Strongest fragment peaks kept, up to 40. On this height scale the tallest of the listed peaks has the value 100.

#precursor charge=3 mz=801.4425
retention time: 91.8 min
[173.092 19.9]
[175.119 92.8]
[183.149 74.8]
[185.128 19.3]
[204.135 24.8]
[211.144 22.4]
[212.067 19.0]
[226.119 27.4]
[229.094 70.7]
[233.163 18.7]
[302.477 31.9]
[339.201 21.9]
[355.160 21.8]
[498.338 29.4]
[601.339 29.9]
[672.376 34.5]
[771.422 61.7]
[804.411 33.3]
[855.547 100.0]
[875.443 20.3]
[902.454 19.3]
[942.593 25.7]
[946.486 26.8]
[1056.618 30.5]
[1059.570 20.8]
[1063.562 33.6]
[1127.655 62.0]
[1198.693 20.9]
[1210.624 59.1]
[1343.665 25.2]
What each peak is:
| m/z | ion |
|---|---|
| 175.119 | y1 +R |
| 498.338 | y4 +PLL |
| 855.547 | y7 +PFL |
| 1056.618 | y9 +NS |
| 1127.655 | y10 +A |
| 1198.693 | y11 +A |
| 771.422 | y14-NH3^2 |
Rank 1: RRPDATFVFNAANSPFLPLLR
Reliability: 90%
Formula: C111H172N32O28; Monoisotopic mass: 2401.3019 Da; Intensity explained: 36%; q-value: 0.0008; Neutral mass: 2401.306 Da; Residues the ladder does not order: R1-N10, N13-S14, P15-L17, P18-L20
Another precursor seems to contribute: MVGRVEVPQEAFIAALSGDVEGK (3+), giving y2 204.135, y8 804.411, y9 875.443, y10 946.486, y11 1059.570

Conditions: Organism: Microbacterium sp. The sample: strain: HG3. The peptides result from digestion with trypsin. Measured on Q Exactive HF.